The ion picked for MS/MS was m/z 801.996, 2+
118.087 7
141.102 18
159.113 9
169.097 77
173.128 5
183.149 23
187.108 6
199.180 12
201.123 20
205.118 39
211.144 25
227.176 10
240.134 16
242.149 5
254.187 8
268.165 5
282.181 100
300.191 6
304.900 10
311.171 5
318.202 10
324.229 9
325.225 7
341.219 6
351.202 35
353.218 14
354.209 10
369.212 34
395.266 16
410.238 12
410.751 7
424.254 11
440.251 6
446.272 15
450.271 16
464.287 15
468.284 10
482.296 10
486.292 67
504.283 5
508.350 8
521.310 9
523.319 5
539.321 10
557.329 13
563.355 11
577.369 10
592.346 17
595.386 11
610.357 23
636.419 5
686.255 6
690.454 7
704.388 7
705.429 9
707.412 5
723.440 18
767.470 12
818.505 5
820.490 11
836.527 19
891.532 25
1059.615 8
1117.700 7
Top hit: ILPLASIGAPIAPALSV (prob. 99%)
Modified residues: none; Backbone bonds with an ion: 10 of 16; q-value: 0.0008; Observed mass: 1601.977 Da; Order not fixed by the main ion series: L4-A5, I7-A9, P10-I11, P13-A14
Fragment annotation:
- 118.087: y1
- 187.108: y2-H2O
- 199.180: a2
- 205.118: y2
- 227.176: b2
- 240.134: APA internal
- 242.149: IGA internal
- 282.181: PLA internal
- 300.191: y3-H2O
- 318.202: y3
- 324.229: b3
- 353.218: APIA internal
- 369.212: PLAS internal
- 395.266: LPLA internal
- 450.271: PIAPA internal
- 468.284: y5-H2O
- 482.296: PLASI internal
- 486.292: y5
- 508.350: b5
- 539.321: y6-H2O
- 557.329: y6
- 563.355: PIAPAL internal
- 577.369: b6-H2O
- 595.386: b6
- 690.454: b7-H2O
- 767.470: y8
- 818.505: b9-H2O
- 820.490: y9-H2O
- 836.527: b9
- 1117.700: b12

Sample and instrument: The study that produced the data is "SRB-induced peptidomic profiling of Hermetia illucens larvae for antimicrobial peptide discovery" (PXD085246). The sample comes from Hermetia illucens. There was no protease digestion in this experiment. Instrument: Q Exactive HF-X (fragmentation by HCD).